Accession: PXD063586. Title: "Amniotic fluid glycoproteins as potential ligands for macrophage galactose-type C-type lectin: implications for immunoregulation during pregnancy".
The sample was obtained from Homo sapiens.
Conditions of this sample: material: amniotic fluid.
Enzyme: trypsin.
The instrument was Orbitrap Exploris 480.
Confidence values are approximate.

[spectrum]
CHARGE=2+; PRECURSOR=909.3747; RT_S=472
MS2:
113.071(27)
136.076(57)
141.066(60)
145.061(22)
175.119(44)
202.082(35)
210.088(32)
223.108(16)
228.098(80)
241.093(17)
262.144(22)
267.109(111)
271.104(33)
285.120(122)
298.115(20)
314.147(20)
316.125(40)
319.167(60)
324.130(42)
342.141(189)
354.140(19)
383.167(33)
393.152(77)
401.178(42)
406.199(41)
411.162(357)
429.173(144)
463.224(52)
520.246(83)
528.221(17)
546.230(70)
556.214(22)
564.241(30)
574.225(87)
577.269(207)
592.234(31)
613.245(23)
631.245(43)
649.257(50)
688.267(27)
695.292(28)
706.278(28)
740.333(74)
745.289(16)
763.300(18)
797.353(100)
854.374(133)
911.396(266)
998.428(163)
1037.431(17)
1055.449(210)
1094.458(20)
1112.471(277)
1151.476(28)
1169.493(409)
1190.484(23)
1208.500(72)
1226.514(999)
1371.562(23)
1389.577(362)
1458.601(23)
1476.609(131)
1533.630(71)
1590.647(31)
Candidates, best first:
  [Delta:H(2)C(2)]-GGSGGSYGGGGSGGGYGGGSGSR: fair
Precursor neutral mass: 1816.735 Da
Fragment matches: {"113.071": "a_2+", "136.076": "Y immonium", "141.066": "b_2+", "145.061": "internal-GS", "175.119": "y_1+", "202.082": "internal-GSG", "210.088": "b_3-H2O+", "228.098": "b_3+", "267.109": "b_4-H2O+", "285.120": "b_4+", "314.147": "a_5+", "324.130": "b_5-H2O+", "342.141": "b_5+", "401.178": "a_6+", "411.162": "b_6-H2O+", "429.173": "b_6+", "463.224": "y_5+", "520.246": "y_6+", "564.241": "a_7+", "574.225": "b_7-H2O+", "577.269": "y_7+", "592.234": "b_7+", "631.245": "b_8-H2O+", "649.257": "b_8+", "688.267": "b_9-H2O+", "695.292": "y_17++", "706.278": "b_9+", "740.333": "y_8+", "745.289": "b_10-H2O+", "763.300": "b_10+", "797.353": "y_9+", "854.374": "y_10+", "911.396": "y_11+", "998.428": "y_12+", "1037.431": "y_13-H2O+", "1055.449": "y_13+", "1094.458": "y_14-H2O+", "1112.471": "y_14+", "1151.476": "y_15-H2O+", "1169.493": "y_15+", "1208.500": "y_16-H2O+", "1226.514": "y_16+", "1371.562": "y_17-H2O+", "1389.577": "y_17+", "1458.601": "y_18-H2O+", "1476.609": "y_18+", "1533.630": "y_19+", "1590.647": "y_20+"}